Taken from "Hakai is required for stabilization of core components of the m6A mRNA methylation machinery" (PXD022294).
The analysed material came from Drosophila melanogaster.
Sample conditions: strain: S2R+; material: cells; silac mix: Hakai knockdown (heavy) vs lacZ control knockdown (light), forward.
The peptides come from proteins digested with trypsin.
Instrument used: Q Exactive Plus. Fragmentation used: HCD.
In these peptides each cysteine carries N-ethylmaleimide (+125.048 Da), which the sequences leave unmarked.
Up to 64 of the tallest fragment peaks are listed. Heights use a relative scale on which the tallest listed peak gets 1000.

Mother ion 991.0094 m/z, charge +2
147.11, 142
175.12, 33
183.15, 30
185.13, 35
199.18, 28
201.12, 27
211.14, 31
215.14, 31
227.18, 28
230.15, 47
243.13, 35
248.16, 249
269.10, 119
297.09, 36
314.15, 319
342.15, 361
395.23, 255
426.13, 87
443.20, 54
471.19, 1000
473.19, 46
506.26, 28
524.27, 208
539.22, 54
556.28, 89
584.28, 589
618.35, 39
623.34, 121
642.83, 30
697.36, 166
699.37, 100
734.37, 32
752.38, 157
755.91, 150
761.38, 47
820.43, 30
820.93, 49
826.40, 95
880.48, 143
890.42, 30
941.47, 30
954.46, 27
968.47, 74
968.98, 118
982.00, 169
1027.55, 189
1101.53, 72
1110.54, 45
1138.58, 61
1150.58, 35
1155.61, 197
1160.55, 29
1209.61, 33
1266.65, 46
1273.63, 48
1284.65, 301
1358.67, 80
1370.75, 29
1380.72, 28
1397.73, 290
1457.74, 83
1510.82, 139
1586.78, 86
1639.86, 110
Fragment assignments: 147.11 y1 +K; 248.16 y2 +T; 395.23 y3 +F; 524.27 y4 +E; 623.34 y5 +V; 752.38 y6 +E; 880.48 y7 +K; 1027.55 y8 +F; 1155.61 y9 +Q; 1284.65 y10 +E; 642.83 y10++; 1397.73 y11 +L; 699.37 y11++; 1510.82 y12 +I; 755.91 y12++; 1639.86 y13 +E; 820.43 y13++; 342.15 b2 +CL; 471.19 b3 +E; 584.28 b4 +I; 697.36 b5 +L; 826.40 b6 +E; 954.46 b7 +Q; 1101.53 b8 +F; 1358.67 b10 +KE; 1457.74 b11 +V; 1586.78 b12 +E; 230.15 y2-H2O; 506.26 y4-H2O; 734.37 y6-H2O; 1138.58 y9-NH3; 1266.65 y10-H2O; 314.15 a2; 443.20 a3; 556.28 a4; 982.00 prec-H2O++; 199.18 int IL-CO; 215.14 int LE-CO; 227.18 int IL; 243.13 int LE; 820.93 y13++ isotope
Sequence: CLEILEQFKEVEFTK
Probability correct: 99%
Modifications: only the fixed ones
Molecular formula: C91H141N19O28S
Monoisotopic mass: 1979.9914 Da
Precursor mass error: +6.5 ppm
Cleavages seen: 13 of 14
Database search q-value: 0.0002